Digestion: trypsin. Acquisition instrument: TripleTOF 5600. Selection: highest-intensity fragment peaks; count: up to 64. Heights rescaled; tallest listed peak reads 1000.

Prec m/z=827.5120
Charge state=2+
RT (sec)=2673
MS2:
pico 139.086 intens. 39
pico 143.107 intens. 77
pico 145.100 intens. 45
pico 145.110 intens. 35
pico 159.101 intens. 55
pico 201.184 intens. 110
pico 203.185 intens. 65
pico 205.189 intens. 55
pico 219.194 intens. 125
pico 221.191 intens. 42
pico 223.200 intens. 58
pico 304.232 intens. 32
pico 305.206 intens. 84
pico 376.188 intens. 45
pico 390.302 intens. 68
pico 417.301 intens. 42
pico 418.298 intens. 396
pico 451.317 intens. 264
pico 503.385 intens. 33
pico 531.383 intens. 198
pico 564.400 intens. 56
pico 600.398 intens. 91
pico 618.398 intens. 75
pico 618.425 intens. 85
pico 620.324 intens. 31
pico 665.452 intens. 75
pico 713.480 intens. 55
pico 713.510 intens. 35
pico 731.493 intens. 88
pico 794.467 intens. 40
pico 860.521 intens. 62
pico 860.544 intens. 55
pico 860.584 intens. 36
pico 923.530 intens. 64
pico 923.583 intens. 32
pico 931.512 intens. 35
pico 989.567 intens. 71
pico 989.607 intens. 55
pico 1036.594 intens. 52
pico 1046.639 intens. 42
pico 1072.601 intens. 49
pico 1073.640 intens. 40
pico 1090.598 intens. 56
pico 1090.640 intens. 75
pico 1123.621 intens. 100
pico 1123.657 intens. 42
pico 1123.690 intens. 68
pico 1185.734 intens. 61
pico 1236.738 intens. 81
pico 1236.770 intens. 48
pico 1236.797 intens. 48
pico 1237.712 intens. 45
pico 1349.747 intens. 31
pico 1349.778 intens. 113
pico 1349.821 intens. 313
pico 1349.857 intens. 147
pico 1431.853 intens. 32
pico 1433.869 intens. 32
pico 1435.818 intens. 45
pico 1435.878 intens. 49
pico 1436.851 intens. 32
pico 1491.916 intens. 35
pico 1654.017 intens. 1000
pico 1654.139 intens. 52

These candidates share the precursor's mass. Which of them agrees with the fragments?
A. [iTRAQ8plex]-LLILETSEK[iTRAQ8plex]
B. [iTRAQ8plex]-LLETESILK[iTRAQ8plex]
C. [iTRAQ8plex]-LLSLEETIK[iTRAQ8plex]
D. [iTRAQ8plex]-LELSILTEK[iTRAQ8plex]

Which one? C, [iTRAQ8plex]-LLSLEETIK[iTRAQ8plex]. Compare the matched b and y ions: 5 for A, 7 for B, 13 for C and 4 for D.

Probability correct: 99%
Marked peaks:
| m/z | ion |
|---|---|
| 390.302 | a1 |
| 418.298 | b1 |
| 451.317 | y1 |
| 503.385 | a2 |
| 531.383 | b2 |
| 564.400 | y2 |
| 600.398 | b3-H2O |
| 618.425 | b3 |
| 665.452 | y3 |
| 713.480 | b4-H2O |
| 731.493 | b4 |
| 860.544 | b5 |
| 923.530 | y5 |
| 989.567 | b6 |
| 1072.601 | b7-H2O |
| 1090.640 | b7 |
| 1123.657 | y7 |
| 1236.738 | y8 |